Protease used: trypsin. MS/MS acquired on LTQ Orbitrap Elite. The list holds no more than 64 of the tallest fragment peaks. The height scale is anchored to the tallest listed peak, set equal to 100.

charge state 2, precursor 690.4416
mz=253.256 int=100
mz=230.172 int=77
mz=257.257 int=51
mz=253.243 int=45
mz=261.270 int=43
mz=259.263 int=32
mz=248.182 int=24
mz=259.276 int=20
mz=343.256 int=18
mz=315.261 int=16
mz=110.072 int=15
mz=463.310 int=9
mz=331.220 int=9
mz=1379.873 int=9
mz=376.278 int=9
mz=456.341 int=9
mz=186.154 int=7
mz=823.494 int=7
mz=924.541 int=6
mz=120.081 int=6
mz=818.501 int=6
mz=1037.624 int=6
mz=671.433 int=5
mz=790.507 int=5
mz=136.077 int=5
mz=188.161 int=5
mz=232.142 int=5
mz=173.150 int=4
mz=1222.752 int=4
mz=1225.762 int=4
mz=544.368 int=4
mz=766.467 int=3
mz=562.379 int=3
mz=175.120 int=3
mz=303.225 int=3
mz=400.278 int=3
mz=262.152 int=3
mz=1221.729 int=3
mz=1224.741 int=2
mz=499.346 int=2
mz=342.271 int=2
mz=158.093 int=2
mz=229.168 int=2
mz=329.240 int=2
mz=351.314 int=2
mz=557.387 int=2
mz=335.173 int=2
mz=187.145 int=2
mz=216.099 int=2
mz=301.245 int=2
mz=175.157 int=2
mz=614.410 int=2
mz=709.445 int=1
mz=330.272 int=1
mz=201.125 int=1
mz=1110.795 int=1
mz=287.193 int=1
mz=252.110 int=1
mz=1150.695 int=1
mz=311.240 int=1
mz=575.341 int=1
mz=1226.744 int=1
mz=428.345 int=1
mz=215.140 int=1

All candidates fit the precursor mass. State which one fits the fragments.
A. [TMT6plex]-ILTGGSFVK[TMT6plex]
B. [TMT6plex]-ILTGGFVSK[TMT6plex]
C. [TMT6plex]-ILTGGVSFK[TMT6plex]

Candidate B. b and y ion matches: 11 for A, 14 for B and 11 for C.

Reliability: almost certain, 99%
Identified fragments:
376.278 → y1
463.310 → y2
562.379 → y3
709.445 → y4
766.467 → y5
823.494 → y6
924.541 → y7
1037.624 → y8
343.256 → b1
456.341 → b2
557.387 → b3
614.410 → b4
671.433 → b5
818.501 → b6
544.368 → y3-H2O
315.261 → a1
428.345 → a2
790.507 → a6
1379.873 → precursor
120.081 → imm. F
230.172 → intact tag